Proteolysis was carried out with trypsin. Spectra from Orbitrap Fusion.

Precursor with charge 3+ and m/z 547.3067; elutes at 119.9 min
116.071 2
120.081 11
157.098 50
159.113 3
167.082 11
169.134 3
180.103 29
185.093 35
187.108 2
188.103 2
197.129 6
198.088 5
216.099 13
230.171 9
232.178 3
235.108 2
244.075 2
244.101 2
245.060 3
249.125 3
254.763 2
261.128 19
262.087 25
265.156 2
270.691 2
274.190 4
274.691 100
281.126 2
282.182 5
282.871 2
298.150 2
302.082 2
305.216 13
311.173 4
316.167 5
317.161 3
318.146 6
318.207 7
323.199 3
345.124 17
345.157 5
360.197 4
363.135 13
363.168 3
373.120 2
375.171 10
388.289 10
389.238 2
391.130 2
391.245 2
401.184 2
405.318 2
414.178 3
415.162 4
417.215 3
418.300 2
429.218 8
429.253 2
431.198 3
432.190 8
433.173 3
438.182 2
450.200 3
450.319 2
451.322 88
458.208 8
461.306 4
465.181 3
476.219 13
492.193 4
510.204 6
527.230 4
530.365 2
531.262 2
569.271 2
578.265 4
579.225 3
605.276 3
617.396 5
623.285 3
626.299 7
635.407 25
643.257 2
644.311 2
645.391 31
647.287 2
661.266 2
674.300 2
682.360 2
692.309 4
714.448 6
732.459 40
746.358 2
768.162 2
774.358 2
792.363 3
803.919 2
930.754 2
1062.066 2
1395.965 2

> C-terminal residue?
The residue is lysine (K).

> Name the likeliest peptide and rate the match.
IM(+15.99)NTFSVVPSPK(+304.21)
Match probability: 99%

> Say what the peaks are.
451.322 = y1; 274.691 = y2(2+); 635.407 = y3; 318.207 = y3(2+); 732.459 = y4; 261.128 = b2; 375.171 = b3; 476.219 = b4; 623.285 = b5; 530.365 = y2-H2O; 617.396 = y3-H2O; 714.448 = y4-H2O; 197.129 = b2-CH4SO; 311.173 = b3-CH4SO; 458.208 = b4-H2O; 605.276 = b5-H2O; 692.309 = b6-H2O; 792.363 = b7-NH3; 157.098 = int. PS-CO; 159.113 = int. SV-CO; 167.082 = int. PS-H2O; 185.093 = int. PS; 187.108 = int. SV; 188.103 = int. NT-CO; 198.088 = int. NT-H2O; 216.099 = int. NT; 235.108 = int. FS; 249.125 = int. TF; 262.087 = int. M(+15.99)N; 345.124 = int. M(+15.99)NT-H2O; 345.157 = int. NTF-H2O; 363.135 = int. M(+15.99)NT; 363.168 = int. NTF; 450.200 = int. NTFS; 510.204 = int. M(+15.99)NTF; 120.081 = imm F; 305.216 = cleaved tag

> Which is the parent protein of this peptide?
Tubulin beta-3 chain (Tubb3, Q9ERD7), residues 163 to 174; the same sequence is also encoded elsewhere (other genes: 3).

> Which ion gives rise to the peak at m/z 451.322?
It is y1 at m/z 451.322: the last residue (K), charge 1+.

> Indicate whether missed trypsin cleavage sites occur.
Zero.

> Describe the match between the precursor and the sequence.
Against the calculated m/z of 547.3065, the error is +0.4 ppm.